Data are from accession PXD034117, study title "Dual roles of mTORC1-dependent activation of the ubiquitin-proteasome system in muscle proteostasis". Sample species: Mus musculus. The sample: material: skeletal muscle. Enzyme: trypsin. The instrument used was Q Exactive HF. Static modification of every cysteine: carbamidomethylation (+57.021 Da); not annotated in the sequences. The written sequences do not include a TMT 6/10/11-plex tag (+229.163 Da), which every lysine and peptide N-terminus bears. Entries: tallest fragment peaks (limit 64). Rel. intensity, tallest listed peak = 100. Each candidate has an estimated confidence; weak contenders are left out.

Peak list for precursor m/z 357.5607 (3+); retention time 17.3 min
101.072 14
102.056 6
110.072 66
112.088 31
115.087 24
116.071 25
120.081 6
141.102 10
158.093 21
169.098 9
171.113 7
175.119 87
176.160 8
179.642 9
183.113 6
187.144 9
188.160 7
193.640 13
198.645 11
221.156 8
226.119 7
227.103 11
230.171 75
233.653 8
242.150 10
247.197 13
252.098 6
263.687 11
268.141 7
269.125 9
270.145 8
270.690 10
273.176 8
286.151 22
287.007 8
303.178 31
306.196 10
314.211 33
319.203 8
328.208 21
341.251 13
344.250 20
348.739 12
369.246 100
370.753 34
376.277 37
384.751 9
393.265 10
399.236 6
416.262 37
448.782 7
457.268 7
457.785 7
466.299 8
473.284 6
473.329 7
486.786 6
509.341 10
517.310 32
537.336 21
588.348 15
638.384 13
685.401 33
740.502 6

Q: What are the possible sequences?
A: RPATLQR
Match probability: 0.99
Not ruled out: none

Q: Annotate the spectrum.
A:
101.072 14 imm(Q)
102.056 6 n/a
110.072 66 n/a
112.088 31 imm(R-NH3)
115.087 24 n/a
116.071 25 n/a
120.081 6 n/a
141.102 10 n/a
158.093 21 y1-NH3
169.098 9 n/a
171.113 7 n/a
175.119 87 y1
176.160 8 n/a
179.642 9 n/a
183.113 6 n/a
187.144 9 n/a
188.160 7 n/a
193.640 13 b1²⁺
198.645 11 n/a
221.156 8 n/a
226.119 7 n/a
227.103 11 n/a
230.171 75 intact tag
233.653 8 b2-NH3²⁺
242.150 10 n/a
247.197 13 n/a
252.098 6 n/a
263.687 11 n/a
268.141 7 n/a
269.125 9 n/a
270.145 8 int PAT
270.690 10 n/a
273.176 8 n/a
286.151 22 y2-NH3
287.007 8 n/a
303.178 31 y2
306.196 10 n/a
314.211 33 n/a
319.203 8 b4-H2O²⁺
328.208 21 b4²⁺
341.251 13 n/a
344.250 20 n/a
348.739 12 n/a
369.246 100 n/a
370.753 34 n/a
376.277 37 n/a
384.751 9 b5²⁺
393.265 10 n/a
399.236 6 y3-NH3
416.262 37 y3
448.782 7 b6²⁺
457.268 7 n/a
457.785 7 n/a
466.299 8 b2-NH3
473.284 6 n/a
473.329 7 n/a
486.786 6 n/a
509.341 10 n/a
517.310 32 y4
537.336 21 b3-NH3
588.348 15 y5
638.384 13 b4-NH3
685.401 33 y6
740.502 6 n/a

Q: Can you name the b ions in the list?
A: b1, b4, b5 and b6.